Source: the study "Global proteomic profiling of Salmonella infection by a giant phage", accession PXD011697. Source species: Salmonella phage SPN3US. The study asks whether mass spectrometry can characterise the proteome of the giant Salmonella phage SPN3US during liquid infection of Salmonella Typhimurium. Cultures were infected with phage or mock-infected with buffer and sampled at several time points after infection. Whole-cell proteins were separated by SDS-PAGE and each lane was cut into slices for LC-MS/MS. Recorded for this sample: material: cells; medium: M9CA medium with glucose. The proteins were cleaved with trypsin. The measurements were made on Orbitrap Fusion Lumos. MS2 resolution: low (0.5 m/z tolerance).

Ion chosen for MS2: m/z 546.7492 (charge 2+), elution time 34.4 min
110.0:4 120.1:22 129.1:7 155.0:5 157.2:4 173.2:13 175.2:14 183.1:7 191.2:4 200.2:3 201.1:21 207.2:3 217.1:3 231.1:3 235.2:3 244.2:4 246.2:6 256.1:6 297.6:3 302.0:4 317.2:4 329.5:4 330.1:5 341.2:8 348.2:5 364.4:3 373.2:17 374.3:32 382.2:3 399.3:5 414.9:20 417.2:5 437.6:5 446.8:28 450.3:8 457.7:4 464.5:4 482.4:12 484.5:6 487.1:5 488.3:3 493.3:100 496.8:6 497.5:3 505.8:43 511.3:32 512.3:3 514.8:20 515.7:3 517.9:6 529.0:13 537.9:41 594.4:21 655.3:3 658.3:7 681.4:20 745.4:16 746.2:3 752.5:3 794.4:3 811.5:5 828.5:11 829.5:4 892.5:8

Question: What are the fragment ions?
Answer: immonium H 110.0 | immonium F 120.1 | y1-H2O 157.2 | a2 173.2 | y1 175.2 | b2-H2O 183.1 | b2 201.1 | y2 246.2 | y5²⁺ 256.1 | y3 317.2 | b3-H2O 330.1 | b3 348.2 | y7²⁺ 373.2 | y4 374.3 | b4-H2O 417.2 | y8²⁺ 446.8 | y9²⁺ 482.4 | y5 511.3 | y5+i 512.3 | p-H2O²⁺ 537.9 | y6 658.3 | y7 745.4 | y7+i 746.2 | y8 892.5

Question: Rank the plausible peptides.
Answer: EAFSM(+15.99)HGAAR
Reliability: almost certain

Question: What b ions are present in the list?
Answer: b2 and b3.

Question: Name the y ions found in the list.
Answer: y1, y2, y3, y4, y5, y6, y7, y8 and y9.